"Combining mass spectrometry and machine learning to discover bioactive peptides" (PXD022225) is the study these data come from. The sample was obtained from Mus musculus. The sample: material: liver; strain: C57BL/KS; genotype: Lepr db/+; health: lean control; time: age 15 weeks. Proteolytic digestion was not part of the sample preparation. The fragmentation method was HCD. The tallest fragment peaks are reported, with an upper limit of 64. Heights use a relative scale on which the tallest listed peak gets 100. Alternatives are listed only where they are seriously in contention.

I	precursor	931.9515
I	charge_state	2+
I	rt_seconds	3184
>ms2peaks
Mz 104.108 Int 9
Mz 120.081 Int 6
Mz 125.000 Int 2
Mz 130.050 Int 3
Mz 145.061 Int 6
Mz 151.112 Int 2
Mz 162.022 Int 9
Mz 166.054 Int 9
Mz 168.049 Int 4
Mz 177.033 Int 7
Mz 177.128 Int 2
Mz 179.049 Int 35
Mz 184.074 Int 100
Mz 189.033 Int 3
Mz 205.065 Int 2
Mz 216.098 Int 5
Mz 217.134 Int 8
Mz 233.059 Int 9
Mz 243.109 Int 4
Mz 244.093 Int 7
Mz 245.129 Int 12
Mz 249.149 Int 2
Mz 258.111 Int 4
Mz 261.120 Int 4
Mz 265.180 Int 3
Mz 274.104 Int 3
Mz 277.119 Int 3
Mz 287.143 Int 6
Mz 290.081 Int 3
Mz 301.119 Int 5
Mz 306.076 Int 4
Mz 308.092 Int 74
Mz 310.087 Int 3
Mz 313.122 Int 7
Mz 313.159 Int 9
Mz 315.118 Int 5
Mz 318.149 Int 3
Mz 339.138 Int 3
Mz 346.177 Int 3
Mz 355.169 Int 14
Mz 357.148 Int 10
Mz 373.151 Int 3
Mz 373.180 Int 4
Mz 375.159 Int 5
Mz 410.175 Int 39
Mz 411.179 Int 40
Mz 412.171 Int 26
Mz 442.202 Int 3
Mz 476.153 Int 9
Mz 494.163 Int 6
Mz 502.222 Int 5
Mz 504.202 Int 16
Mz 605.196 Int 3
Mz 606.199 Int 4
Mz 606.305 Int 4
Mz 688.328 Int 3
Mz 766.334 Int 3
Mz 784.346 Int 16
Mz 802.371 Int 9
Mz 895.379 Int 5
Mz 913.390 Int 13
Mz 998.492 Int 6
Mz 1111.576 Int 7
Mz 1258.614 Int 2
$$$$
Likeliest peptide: [Acetyl]-STARTENPVIM[Oxidation]GLSSQN [0.90]
Formula: C75H127N23O30S
Monoisotopic mass: 1861.8840 Da
Precursor mass error: +2.4 ppm
Cleavages seen: 7 of 16
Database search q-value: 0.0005
Organism: Mus musculus
Ion assignments:
| m/z | ion |
|---|---|
| 261.12 | y2 |
| 130.05 | b1 |
| 688.33 | b6 |
| 802.37 | b7 |
| 998.49 | b9 |
| 1111.58 | b10 |
| 1258.61 | b11 |
| 243.11 | y2-H2O |
| 244.09 | y2-NH3 |